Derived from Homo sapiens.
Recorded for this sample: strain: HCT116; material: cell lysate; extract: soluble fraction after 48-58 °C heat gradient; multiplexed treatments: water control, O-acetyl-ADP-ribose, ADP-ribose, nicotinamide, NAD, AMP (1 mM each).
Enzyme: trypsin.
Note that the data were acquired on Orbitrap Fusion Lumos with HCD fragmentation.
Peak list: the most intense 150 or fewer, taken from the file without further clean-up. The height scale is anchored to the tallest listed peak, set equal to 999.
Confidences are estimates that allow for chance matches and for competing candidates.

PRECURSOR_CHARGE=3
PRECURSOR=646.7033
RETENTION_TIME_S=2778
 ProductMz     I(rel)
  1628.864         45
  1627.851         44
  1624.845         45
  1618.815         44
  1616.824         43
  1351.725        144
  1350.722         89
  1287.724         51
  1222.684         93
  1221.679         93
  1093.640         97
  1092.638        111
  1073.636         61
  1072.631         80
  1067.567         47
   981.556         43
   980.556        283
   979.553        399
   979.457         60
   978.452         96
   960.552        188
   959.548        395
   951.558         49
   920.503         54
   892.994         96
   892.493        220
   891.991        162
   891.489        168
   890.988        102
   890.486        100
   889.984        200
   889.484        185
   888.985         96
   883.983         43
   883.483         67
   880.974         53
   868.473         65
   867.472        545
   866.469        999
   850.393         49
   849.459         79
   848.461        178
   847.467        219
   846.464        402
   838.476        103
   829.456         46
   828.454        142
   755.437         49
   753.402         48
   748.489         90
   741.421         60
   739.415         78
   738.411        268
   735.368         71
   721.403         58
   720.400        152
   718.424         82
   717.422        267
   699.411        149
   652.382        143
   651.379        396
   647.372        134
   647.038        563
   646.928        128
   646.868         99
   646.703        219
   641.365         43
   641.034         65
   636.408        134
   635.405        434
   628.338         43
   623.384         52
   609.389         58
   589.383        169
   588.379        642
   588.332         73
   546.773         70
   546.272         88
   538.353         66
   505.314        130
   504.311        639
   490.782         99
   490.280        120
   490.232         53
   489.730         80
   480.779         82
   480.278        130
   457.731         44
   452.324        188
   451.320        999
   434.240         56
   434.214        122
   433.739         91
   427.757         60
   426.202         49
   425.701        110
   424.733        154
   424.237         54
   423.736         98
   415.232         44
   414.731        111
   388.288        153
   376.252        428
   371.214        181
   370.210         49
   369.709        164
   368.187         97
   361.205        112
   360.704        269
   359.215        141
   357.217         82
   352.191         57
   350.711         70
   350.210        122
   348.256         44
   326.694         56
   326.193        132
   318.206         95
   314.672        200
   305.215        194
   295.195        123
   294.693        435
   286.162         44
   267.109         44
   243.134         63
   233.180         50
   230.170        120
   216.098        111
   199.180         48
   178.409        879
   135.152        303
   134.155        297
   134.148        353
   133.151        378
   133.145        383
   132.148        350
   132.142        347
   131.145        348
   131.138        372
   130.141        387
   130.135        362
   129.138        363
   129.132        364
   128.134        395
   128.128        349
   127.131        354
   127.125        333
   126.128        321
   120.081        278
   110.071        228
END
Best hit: [TMTpro]-AQFSQILEEHK[TMTpro], 99%
Calculated mass: 1937.0868 Da; Explained intensity: 69%; Bond coverage: 10 of 10; Protein match: SH3 domain-binding protein 5-like (SH3BP5L, Q7L8J4); Residues: 230-240; Taxon: Homo sapiens
Fragment ions:
110.071 → H immonium
120.081 → F immonium
126.128 → reporter
127.125 → reporter
127.131 → reporter
128.128 → reporter
128.134 → reporter
129.132 → reporter
129.138 → reporter
130.135 → reporter
130.141 → reporter
131.138 → reporter
131.145 → reporter
132.142 → reporter
132.148 → reporter
133.145 → reporter
133.151 → reporter
134.148 → reporter
134.155 → reporter
135.152 → reporter
216.098 → SQ internal
243.134 → LE internal
267.109 → EH internal
294.693 → y2++
295.195 → y2++ M+1
305.215 → tag ion
348.256 → a1
350.210 → y3-H2O++
350.711 → y3-H2O++ M+1
359.215 → y3++
376.252 → b1
414.731 → y4-H2O++
415.232 → y4-H2O++ M+1
423.736 → y4++
424.237 → y4++ M+1
451.320 → y1
452.324 → y1 M+1
480.278 → y5++
480.779 → y5++ M+1
504.311 → b2
505.314 → b2 M+1
588.379 → y2
589.383 → y2 M+1
623.384 → a3
641.034 → parent-NH3+++
641.365 → parent-NH3+++ M+1
646.703 → parent+++
651.379 → b3
652.382 → b3 M+1
699.411 → y3-H2O
717.422 → y3
718.424 → y3 M+1
720.400 → b4-H2O
721.403 → b4-H2O M+1
738.411 → b4
739.415 → b4 M+1
828.454 → y4-H2O
829.456 → y4-H2O M+1
838.476 → a5
846.464 → y4
847.467 → y4 M+1
866.469 → b5
867.472 → b5 M+1
868.473 → b5 M+2
951.558 → a6
959.548 → y5
960.552 → y5 M+1
979.553 → b6
980.556 → b6 M+1
981.556 → b6 M+2
1072.631 → y6
1073.636 → y6 M+1
1092.638 → b7
1093.640 → b7 M+1
1221.679 → b8
1222.684 → b8 M+1
1287.724 → y8
1350.722 → b9
1351.725 → b9 M+1